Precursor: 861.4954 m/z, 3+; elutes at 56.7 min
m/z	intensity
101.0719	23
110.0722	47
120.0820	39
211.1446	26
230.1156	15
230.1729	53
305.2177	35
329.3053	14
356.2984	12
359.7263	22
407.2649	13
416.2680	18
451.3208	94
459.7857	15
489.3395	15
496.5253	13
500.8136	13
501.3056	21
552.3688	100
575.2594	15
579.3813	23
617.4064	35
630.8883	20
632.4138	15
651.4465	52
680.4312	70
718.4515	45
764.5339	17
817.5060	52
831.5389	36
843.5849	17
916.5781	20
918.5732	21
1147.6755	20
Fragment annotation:
m/z 451.3208: y1
m/z 579.3813: y2
m/z 680.4312: y3
m/z 817.5060: y4
m/z 916.5781: y5
m/z 489.3395: b2
m/z 617.4064: b3
m/z 718.4515: b4
m/z 831.5389: b5
m/z 918.5732: b6
m/z 1147.6755: b8
m/z 230.1156: int QT
m/z 101.0719: imm Q
m/z 110.0722: imm H
m/z 120.0820: imm F
m/z 305.2177: whole tag
Best match: (tmtpro)-LAQTLSTQLFQMVHTQK(tmtpro)
Certainty: 0.99
Mods: a TMTpro tag on the N-terminus and a TMTpro tag on K17 | Formula: C103[13C]14H194N26[15N]4O32S | Precursor mass error: +3.7 ppm | Cleavages seen: 11 of 16 | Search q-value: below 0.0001 | Observed mass: 2581.464 Da | Residues the ladder does not order: L1-A2, T7-Q8, L9-M12

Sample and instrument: Species of origin: Mus musculus. Medial prefrontal cortex lysed in SDS buffer with protease inhibitors, reduced with DTT, alkylated with iodoacetamide, acetone precipitated, digested, TMT labelled; LC-MS/MS on Orbitrap Fusion Lumos. The sample: material: medial prefrontal cortex. Proteins were cut into peptides with trypsin. Acquired on Orbitrap Fusion Lumos.